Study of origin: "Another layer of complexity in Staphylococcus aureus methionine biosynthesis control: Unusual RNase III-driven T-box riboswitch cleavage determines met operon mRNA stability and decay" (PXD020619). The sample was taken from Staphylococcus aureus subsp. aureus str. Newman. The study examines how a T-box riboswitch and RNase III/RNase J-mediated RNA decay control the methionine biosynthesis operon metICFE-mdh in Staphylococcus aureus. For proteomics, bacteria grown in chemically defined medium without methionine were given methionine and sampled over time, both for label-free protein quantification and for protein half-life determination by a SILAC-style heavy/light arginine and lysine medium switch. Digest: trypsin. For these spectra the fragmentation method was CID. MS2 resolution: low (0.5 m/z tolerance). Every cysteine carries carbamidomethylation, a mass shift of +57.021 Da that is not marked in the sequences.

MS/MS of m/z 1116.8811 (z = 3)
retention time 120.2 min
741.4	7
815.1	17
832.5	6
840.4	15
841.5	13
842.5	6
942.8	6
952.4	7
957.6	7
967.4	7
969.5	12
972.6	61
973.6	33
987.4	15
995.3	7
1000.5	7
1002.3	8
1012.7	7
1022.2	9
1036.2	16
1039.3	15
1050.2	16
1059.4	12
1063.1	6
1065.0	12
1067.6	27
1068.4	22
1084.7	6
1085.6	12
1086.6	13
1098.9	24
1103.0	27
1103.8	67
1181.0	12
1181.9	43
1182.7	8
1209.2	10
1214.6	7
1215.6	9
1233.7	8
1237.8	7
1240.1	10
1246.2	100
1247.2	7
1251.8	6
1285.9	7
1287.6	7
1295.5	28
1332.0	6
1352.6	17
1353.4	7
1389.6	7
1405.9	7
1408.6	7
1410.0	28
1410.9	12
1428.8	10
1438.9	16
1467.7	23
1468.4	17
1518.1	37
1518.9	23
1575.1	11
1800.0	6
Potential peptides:
  EALTDDNVEGVAGYDGLSLSQQIPLSEHVYK at M+1 | 70%
Observed mass: 3347.621 Da (M+1 peak)
Peak assignments: b(7)-18 (741.4), y(14)^2+ (815.1), b(8)-18 (840.4), y(17)^2+ (957.6), b(9)-18 (969.5), y(8) (972.6), y(8) isotope (973.6), b(9) (987.4), y(18)^2+ (1039.3), y(29)^3+ (1050.2), y(19)^2+ or y(9)-18 (1067.6), y(9) (1085.6), y(20)^2+ (1103.0), y(22)^2+ (1181.0), b(12) (1214.6), y(24)^2+ (1295.5), y(25)^2+ (1352.6), y(26)^2+ (1410.0), y(12) (1428.8), y(28)^2+ (1518.1)